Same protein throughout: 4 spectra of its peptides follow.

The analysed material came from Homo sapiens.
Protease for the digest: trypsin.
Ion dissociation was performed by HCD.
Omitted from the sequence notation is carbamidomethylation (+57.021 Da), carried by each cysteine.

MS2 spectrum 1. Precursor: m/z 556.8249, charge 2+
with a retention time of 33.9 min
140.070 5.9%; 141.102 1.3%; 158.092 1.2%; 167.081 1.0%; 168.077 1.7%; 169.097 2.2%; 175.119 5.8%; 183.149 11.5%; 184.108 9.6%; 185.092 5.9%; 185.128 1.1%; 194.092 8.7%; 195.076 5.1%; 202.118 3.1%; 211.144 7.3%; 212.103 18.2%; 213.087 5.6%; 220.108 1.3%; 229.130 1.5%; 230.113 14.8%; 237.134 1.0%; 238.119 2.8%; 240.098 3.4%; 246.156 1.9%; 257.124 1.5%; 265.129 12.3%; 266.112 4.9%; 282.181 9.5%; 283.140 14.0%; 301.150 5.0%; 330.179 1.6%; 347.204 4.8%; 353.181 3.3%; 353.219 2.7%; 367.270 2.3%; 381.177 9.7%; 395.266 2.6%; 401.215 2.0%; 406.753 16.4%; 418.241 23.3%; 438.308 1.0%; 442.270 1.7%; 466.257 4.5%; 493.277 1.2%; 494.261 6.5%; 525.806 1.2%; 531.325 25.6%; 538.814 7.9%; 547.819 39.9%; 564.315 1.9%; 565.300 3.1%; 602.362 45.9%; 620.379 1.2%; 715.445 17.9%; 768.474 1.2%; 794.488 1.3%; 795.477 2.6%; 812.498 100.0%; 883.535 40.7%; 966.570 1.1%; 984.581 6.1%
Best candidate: QTAPLAIATAR
P(correct): 99%
Lower-ranked matches: none
Annotation: 175.12 [y1]; 246.16 [y2]; 347.20 [y3]; 418.24 [y4]; 531.33 [y5]; 602.36 [y6]; 715.45 [y7]; 812.50 [y8]; 406.75 [y8^2]; 883.54 [y9]; 442.27 [y9^2]; 984.58 [y10]; 230.11 [b2]; 301.15 [b3]; 158.09 [y1-NH3]; 229.13 [y2-NH3]; 330.18 [y3-NH3]; 401.22 [y4-NH3]; 794.49 [y8-H2O]; 795.48 [y8-NH3]; 966.57 [y10-H2O]; 212.10 [b2-H2O]; 213.09 [b2-NH3]; 283.14 [b3-H2O]; 381.18 [b4-NH3]; 493.28 [b5-H2O]; 494.26 [b5-NH3]; 564.32 [b6-H2O]; 565.30 [b6-NH3]; 202.12 [a2]; 547.82 [parent-H2O^2]; 141.10 [AP-CO internal]; 169.10 [AP internal]; 183.15 [PL-CO internal]; 185.13 [LA internal]; 211.14 [PL internal]; 282.18 [APL internal]; 353.22 [APLA internal]; 395.27 [PLAI internal]

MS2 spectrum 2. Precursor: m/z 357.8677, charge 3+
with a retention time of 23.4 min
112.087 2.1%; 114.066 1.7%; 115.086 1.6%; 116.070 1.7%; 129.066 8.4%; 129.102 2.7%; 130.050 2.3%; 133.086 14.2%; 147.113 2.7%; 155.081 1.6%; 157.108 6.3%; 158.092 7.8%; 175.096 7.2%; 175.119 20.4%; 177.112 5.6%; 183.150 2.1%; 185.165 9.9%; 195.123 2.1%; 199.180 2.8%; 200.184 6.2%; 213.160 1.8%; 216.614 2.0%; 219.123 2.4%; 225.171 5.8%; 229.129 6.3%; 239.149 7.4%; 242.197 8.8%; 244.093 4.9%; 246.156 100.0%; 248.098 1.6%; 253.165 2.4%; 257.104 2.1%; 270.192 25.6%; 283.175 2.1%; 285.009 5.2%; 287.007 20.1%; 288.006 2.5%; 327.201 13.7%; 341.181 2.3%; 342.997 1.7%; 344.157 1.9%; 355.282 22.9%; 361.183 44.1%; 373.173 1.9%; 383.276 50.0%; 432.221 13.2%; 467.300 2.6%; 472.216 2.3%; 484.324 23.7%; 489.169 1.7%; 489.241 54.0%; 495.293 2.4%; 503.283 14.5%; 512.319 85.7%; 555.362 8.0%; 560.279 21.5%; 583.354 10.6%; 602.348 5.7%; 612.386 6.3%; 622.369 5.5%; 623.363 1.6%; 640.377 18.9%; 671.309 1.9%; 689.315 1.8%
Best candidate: RLLEAGADAR
P(correct): 99%
Lower-ranked matches: none
Annotation: 175.12 [y1]; 246.16 [y2]; 361.18 [y3]; 432.22 [y4]; 216.61 [y4^2]; 489.24 [y5]; 560.28 [y6]; 689.32 [y7]; 270.19 [b2]; 383.28 [b3]; 512.32 [b4]; 583.35 [b5]; 640.38 [b6]; 157.11 [y1-H2O]; 158.09 [y1-NH3]; 229.13 [y2-NH3]; 344.16 [y3-NH3]; 472.22 [y5-NH3]; 671.31 [y7-H2O]; 253.17 [b2-NH3]; 495.29 [b4-NH3]; 283.18 [b5-H2O^2]; 622.37 [b6-H2O]; 242.20 [a2]; 355.28 [a3]; 484.32 [a4]; 555.36 [a5]; 612.39 [a6]; 129.07 [AG internal]; 244.09 [GAD internal]; 112.09 [imm. R-NH3]

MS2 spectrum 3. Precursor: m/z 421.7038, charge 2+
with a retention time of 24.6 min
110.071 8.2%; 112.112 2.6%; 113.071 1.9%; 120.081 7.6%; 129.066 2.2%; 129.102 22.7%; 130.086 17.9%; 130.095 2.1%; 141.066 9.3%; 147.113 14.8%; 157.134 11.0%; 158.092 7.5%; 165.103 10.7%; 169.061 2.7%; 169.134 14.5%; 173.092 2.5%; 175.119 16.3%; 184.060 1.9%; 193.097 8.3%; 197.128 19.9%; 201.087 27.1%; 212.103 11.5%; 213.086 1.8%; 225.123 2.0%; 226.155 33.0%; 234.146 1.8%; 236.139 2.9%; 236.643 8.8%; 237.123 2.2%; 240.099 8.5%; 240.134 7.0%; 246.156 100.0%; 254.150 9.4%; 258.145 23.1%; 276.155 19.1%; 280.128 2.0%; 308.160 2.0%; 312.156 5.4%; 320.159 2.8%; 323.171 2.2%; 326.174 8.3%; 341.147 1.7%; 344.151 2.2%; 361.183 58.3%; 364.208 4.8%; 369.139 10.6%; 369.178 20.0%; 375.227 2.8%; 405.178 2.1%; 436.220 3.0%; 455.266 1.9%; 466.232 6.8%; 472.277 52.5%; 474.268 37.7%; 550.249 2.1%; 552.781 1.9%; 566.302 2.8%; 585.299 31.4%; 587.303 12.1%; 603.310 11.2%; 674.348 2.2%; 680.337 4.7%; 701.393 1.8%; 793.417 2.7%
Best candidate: (-17.03)-QGAELDAR
P(correct): 99%
Lower-ranked matches: none
Annotation: 175.12 [y1]; 246.16 [y2]; 361.18 [y3]; 474.27 [y4]; 603.31 [y5]; 674.35 [y6]; 169.06 [b2]; 240.10 [b3]; 369.14 [b4]; 158.09 [y1-NH3]; 585.30 [y5-H2O]; 141.07 [a2]; 212.10 [a3]; 341.15 [a4]; 129.07 [GA internal]; 173.09 [AE-CO internal]; 201.09 [AE internal]

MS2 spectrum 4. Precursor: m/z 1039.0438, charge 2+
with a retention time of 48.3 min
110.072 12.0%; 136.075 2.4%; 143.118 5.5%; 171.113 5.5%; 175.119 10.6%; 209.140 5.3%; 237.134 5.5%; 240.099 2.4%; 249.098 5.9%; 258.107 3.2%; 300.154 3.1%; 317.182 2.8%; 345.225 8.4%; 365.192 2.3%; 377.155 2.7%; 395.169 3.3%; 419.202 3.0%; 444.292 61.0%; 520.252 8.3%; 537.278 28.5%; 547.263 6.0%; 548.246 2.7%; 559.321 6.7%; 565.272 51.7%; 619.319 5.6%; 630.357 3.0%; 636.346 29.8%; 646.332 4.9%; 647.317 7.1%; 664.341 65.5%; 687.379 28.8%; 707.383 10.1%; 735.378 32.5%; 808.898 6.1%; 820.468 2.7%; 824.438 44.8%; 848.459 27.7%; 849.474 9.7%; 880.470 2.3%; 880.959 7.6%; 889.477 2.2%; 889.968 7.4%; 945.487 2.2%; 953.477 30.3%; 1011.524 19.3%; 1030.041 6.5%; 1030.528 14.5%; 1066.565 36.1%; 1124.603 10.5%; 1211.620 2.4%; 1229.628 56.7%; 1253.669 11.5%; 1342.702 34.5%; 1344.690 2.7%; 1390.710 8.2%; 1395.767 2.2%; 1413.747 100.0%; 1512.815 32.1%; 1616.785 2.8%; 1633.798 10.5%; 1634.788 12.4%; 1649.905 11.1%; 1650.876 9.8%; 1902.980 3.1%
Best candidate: GLEQHVALYLEHGADVGLR
P(correct): 99%
Lower-ranked matches: none
Annotation: 175.12 [y1]; 345.23 [y3]; 444.29 [y4]; 559.32 [y5]; 630.36 [y6]; 687.38 [y7]; 824.44 [y8]; 953.48 [y9]; 1066.57 [y10]; 1229.63 [y11]; 1342.70 [y12]; 1413.75 [y13]; 707.38 [y13^2]; 1512.82 [y14]; 889.48 [y16^2]; 171.11 [b2]; 300.15 [b3]; 565.27 [b5]; 664.34 [b6]; 735.38 [b7]; 848.46 [b8]; 1011.52 [b9]; 1124.60 [b10]; 1390.71 [b12]; 1633.80 [b15]; 1902.98 [b18]; 1211.62 [y11-H2O]; 880.47 [y16-H2O^2]; 880.96 [y16-NH3^2]; 945.49 [y17-NH3^2]; 547.26 [b5-H2O]; 548.25 [b5-NH3]; 646.33 [b6-H2O]; 647.32 [b6-NH3]; 1616.79 [b15-NH3]; 808.90 [b15-NH3^2]; 143.12 [a2]; 537.28 [a5]; 636.35 [a6]; 820.47 [a8]; 1030.04 [parent-H2O^2]; 1030.53 [parent-NH3^2]; 209.14 [HV-CO internal]; 237.13 [HV internal]; 240.10 [EQ-H2O internal]; 258.11 [EQ internal]; 365.19 [QHV internal]; 377.16 [EQH-H2O internal]; 395.17 [EQH internal]; 110.07 [imm. H]; 136.08 [imm. Y]

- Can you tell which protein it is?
  Ankyrin repeat and SOCS box protein 16 (ASB16, Q96NS5).

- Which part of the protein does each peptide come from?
  QTAPLAIATAR (111-121), QGAELDAR (133-140), GLEQHVALYLEHGADVGLR (221-239), RLLEAGADAR (269-278).

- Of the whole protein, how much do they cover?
  11% of the protein: 48 of 453 residues.